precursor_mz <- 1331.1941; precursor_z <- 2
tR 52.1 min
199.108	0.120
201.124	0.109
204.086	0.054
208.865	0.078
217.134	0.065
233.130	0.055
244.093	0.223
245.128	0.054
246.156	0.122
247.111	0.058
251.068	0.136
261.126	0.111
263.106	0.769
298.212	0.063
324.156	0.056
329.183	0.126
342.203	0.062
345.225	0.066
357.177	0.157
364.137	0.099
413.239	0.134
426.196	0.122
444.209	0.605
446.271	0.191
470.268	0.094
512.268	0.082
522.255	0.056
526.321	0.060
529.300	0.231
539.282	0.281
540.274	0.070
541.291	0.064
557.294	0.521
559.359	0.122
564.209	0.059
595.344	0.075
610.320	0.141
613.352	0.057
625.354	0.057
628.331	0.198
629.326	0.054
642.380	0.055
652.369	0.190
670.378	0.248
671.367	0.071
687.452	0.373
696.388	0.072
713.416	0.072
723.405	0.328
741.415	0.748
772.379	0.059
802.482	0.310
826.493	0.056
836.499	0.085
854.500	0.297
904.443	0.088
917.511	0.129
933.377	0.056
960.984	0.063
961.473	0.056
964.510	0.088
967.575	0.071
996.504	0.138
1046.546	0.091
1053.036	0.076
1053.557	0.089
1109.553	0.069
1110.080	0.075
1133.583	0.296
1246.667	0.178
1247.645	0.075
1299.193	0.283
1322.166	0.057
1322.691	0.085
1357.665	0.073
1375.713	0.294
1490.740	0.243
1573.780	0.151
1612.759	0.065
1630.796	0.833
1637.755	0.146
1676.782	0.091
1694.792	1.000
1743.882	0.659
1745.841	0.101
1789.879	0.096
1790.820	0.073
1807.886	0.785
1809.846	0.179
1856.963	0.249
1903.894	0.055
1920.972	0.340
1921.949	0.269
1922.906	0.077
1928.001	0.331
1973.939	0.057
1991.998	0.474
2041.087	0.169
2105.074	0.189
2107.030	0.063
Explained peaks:
201.124: b_2
244.093: QD internal
246.156: y_2
298.212: IIA internal
329.183: b_3
342.203: DII internal
345.225: y_3
357.177: LQD internal
413.239: DIIA internal
426.196: b_4-H2O
444.209: b_4
446.271: y_4
529.300: a_5
539.282: b_5-H2O
557.294: b_5
559.359: y_5
642.380: a_6
652.369: b_6-H2O
670.378: b_6
687.452: y_6
713.416: a_7
723.405: b_7-H2O
741.415: b_7
802.482: y_7
854.500: b_8
904.443: y_16^2
917.511: y_8
960.984: y_17^2
964.510: y_18-CH4SO^2
967.575: b_9
996.504: y_18^2
1046.546: y_9
1053.036: y_19^2
1133.583: y_10
1246.667: y_11
1299.193: prec-CH4SO^2
1375.713: y_12
1490.740: y_13
1573.780: y_14-CH4SO
1630.796: y_15-CH4SO
1676.782: y_15-H2O
1694.792: y_15
1743.882: y_16-CH4SO
1789.879: y_16-H2O
1807.886: y_16
1856.963: y_17-CH4SO
1920.972: y_17
1928.001: y_18-CH4SO
1991.998: y_18
2041.087: y_19-CH4SO
2105.074: y_19
Candidate peptides:
- SLQDIIAILGM[+15.9949]DELSEDDKLTVAR - highly likely
PTMs: oxidation on M11
Formula: C113H193N29O42S
Monoisotopic mass: 2660.3579 Da
Precursor error: +5.9 ppm
Cleavages seen: 20 of 23
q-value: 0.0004
Precursor neutral mass: 2660.374 Da
Order taken from the database: S1-L2, G10-M11, A23-R24

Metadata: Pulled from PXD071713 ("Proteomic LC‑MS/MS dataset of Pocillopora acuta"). organism=Pocillopora acuta. Conditions of this sample: material: whole larvae (pool of 10); time: planula larva. Protease: trypsin. Which instrument and fragmentation? Q Exactive HF and HCD.